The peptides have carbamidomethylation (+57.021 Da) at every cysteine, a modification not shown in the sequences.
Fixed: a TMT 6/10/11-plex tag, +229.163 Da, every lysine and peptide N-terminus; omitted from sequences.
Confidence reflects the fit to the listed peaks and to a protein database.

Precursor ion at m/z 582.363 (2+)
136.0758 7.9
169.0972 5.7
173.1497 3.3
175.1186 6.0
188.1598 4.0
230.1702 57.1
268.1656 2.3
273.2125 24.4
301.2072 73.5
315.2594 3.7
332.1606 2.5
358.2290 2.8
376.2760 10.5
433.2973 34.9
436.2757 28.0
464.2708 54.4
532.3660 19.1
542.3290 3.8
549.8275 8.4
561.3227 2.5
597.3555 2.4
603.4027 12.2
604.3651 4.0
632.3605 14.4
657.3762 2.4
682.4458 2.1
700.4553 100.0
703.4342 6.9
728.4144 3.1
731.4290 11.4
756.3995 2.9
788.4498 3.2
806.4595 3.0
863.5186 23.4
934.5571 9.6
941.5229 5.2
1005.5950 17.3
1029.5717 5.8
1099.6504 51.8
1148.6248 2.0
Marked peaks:
ion	m/z
y1	376.2760
y2	433.2973
y3	532.3660
y4	603.4027
y5	700.4553
y6	863.5186
b1	301.2072
b2	464.2708
b3	561.3227
b4	632.3605
b5	731.4290
b6	788.4498
a1	273.2125
a2	436.2757
a4	604.3651
a5	703.4342
internal PA	169.0972
internal PAV	268.1656
internal YPA	332.1606
imm(Y)	136.0758
cleaved tag	230.1702
Best candidate: AYPAVGK
Reliability: almost certain, 99%
Alternative assignments: none
Modifications: only the fixed ones
Formula: C49[13C]8H92N10[15N]2O13
Calculated monoisotopic mass: 1162.7116 Da
Share of listed intensity explained: 78%
Cleavages seen: 6 of 6
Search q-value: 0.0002

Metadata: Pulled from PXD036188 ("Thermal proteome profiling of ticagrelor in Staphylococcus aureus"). This one is from Staphylococcus aureus. Recorded for this sample: tmt mix: ticagrelor doses and temperatures (2D thermal proteome profiling). Protease for the digest: trypsin. Which instrument? Q Exactive.